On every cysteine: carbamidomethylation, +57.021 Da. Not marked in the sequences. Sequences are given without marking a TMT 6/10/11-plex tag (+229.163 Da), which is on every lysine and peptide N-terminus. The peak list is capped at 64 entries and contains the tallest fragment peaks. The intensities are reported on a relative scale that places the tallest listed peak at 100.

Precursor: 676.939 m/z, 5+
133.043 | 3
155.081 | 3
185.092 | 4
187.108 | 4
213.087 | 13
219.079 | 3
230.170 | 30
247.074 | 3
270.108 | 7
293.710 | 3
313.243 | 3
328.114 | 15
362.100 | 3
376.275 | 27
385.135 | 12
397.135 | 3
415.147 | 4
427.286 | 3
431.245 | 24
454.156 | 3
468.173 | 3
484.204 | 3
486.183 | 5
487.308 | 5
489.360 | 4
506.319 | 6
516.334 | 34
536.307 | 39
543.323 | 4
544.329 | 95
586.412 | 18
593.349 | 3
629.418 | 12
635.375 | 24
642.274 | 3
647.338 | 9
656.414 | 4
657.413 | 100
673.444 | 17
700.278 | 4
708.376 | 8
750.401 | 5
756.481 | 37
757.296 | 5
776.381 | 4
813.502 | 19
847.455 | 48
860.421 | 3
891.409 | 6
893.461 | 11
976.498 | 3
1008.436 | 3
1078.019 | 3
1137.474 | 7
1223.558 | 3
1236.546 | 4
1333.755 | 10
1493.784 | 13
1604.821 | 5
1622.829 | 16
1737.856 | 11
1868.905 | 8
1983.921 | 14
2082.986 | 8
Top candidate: GSGIIVGPDDSAVDMDECKEPDVCK
Assignment confidence: very strong, 99%
Formula: C133[13C]12H237N32[15N]3O50S3 | Intensity explained: 83% | Bond coverage: 18 of 24 | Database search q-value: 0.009 | From protein: Fibrillin-1 (FBN1, P35555) | Location: 2114-2138 | Taxon: Homo sapiens | Precursor neutral mass: 3379.659 Da
What each peak is: 376.275 y1, 536.307 y2, 635.375 y3, 750.401 y4, 847.455 y5, 976.498 y6, 1333.755 y7, 1493.784 y8, 1622.829 y9, 1737.856 y10, 1868.905 y11, 1983.921 y12, 2082.986 y13, 431.245 b3, 544.329 b4, 657.413 b5, 756.481 b6, 813.502 b7, 1604.821 y9-H2O, 860.421 y10-H2O 2+, 516.334 a4, 629.418 a5, 155.081 int. GP, 185.092 int. PD-CO, 213.087 int. PD, 219.079 int. DM-CO, 247.074 int. DM, 270.108 int. GPD, 328.114 int. PDD, 362.100 int. DMD, 385.135 int. GPDD, 415.147 int. PDDS, 486.183 int. PDDSA, 487.308 int. KE, 647.338 int. ECK, 776.381 int. ECKE, 133.043 C(cam) immonium, 230.170 whole tag

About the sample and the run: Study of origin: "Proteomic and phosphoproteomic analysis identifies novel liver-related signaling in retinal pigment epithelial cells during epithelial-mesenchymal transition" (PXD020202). Sample: Homo sapiens. The study examines early signaling and protein abundance changes during epithelial-mesenchymal transition of human induced pluripotent stem cell-derived retinal pigment epithelium monolayers. EMT was induced by enzymatic dissociation or by co-treatment with TGF-beta and TNF-alpha, and the proteome and phosphoproteome were measured at 1 hour and 12 hours. Ten samples were multiplexed with TMT 10-plex. Sample conditions: strain: hiPSC-derived retinal pigment epithelium (from IMR-90 fibroblast iPSCs); material: cells. Digested with trypsin. Instrument of acquisition: Q Exactive. Note that fragments of known charge are reported as if singly charged.